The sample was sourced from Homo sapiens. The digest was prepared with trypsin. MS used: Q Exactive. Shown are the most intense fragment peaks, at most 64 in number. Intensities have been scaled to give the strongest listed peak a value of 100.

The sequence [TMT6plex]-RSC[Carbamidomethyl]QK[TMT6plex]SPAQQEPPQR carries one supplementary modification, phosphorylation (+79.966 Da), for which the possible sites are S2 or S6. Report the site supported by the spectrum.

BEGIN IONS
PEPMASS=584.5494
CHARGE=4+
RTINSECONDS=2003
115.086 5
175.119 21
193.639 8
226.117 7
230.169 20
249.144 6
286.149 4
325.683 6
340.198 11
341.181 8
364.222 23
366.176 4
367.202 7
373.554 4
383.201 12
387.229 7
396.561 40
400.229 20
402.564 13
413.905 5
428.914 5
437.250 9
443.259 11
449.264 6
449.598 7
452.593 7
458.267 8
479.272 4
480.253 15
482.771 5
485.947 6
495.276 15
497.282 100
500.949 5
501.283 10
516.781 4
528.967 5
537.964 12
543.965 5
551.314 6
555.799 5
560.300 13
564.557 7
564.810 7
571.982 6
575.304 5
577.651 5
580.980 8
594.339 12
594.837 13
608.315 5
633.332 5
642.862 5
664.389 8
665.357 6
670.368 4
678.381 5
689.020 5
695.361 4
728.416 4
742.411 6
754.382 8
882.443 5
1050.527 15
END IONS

There is a fit between b5 3+ at 373.554 and b3 at 633.332 and S6, and none between b5 3+ at 373.554 and b3 at 633.332 and S2. [TMT6plex]-RSC[Carbamidomethyl]QK[TMT6plex]S[Phospho]PAQQEPPQR, with S6 as the site.

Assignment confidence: very strong
Marked peaks:
175.119 → y1
400.229 → y3
497.282 → y4
249.144 → y4 2+
754.382 → y6
882.443 → y7
1050.527 → y9
193.639 → b1 2+
633.332 → b3
373.554 → b5 3+
286.149 → y2-NH3
383.201 → y3-NH3
479.272 → y4-H2O
480.253 → y4-NH3
608.315 → y5-H2O
551.314 → b5-NH3 2+
594.339 → b6-H3PO4 2+
642.862 → b7-H3PO4 2+
678.381 → b8-H3PO4 2+
742.411 → b9-H3PO4 2+
226.117 → int. PQ
230.169 → intact tag
594.837 → b6-H3PO4 2+ iso1